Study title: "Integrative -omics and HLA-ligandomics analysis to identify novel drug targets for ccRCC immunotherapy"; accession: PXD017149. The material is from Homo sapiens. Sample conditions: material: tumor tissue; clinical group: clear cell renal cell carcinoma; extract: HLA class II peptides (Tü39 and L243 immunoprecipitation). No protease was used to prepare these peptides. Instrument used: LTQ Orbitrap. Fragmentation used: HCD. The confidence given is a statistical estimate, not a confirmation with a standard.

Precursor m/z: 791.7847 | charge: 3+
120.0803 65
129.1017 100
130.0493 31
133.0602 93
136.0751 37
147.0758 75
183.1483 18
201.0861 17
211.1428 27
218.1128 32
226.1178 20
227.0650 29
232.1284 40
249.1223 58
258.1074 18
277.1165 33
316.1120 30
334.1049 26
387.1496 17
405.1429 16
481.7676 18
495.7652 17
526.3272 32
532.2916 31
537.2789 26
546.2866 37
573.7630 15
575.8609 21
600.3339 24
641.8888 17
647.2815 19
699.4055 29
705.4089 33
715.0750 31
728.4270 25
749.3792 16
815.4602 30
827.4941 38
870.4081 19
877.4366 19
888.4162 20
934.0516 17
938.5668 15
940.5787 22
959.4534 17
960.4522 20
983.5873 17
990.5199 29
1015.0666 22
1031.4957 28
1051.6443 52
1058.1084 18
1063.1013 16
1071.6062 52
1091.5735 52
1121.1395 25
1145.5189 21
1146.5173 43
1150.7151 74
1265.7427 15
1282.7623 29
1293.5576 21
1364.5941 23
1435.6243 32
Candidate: FEKSKEQLTPLIKKAGTELVN 90%
Mods: none; Monoisotopic mass: 2372.3315 Da; Error: +0.3 ppm; Explained intensity: 34%; Protein match: Apolipoprotein A-II (APOA2, P02652); Observed mass: 2372.332 Da
Annotated peaks: y1 133.0602; Imm-F 120.0803; a2 249.1223; b19++ 1071.6062; b9 1091.5735; y2 232.1284; b9++ 546.2866; b2 277.1165; b8 990.5199; y12 1282.7623; b9-H2O++ 537.2789; b20++ 1121.1395; b18++ 1015.0666; b7 877.4366; b8++ 495.7652; y12++ 641.8888; b19-NH3++ 1063.1013; b6 749.3792; y12-NH3 1265.7427